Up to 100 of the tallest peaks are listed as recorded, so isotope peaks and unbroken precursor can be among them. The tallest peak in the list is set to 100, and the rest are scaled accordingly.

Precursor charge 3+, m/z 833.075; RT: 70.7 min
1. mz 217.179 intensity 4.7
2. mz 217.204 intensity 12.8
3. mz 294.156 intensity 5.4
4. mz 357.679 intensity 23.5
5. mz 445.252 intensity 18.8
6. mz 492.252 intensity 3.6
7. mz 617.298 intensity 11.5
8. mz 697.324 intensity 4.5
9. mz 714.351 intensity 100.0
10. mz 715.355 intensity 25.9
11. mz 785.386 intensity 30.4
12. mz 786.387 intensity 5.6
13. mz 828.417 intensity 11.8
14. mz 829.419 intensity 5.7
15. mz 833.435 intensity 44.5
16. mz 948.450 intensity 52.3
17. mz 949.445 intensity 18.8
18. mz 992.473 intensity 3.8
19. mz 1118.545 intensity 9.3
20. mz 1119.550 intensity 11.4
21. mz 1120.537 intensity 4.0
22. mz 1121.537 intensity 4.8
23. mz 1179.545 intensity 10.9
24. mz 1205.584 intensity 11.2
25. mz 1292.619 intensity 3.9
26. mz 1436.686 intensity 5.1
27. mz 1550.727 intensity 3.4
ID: IKVDDYQETSISGIYAPGDVNGR (strong)
Modified residues: none; Calculated mass: 2496.2132 Da; Bond coverage: 9 of 22; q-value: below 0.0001; Protein match: Dihydrolipoyl dehydrogenase (lpdA, A0AAX1K1Q3); Species: Streptococcus mutans; Neutral mass: 2496.203 Da; Residues whose order the peaks leave open: I1-S10, G18-D19, V20-R23
Assigned peaks:
445.252 → y(4)
617.298 → y(6)
714.351 → y(7)
357.679 → y(7)^2+
785.386 → y(8)
948.450 → y(9)
1118.545 → y(11)
1205.584 → y(12)
1179.545 → b(10)
1436.686 → b(13)
697.324 → y(7)-17
715.355 → y(7) iso1
786.387 → y(8) iso1
949.445 → y(9) iso1
1119.550 → y(11) iso1

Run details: Biological source: Streptococcus mutans serotype C. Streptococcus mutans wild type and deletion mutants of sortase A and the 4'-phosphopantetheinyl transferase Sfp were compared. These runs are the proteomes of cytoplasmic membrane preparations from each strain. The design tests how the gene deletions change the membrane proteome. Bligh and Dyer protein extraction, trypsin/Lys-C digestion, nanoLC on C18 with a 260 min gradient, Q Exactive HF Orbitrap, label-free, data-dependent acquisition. Sample conditions: material: cytoplasmic membrane; medium: Terleckyj defined medium; genotype: srtA deletion. Proteolysis was carried out with trypsin. Data were collected on Q Exactive HF.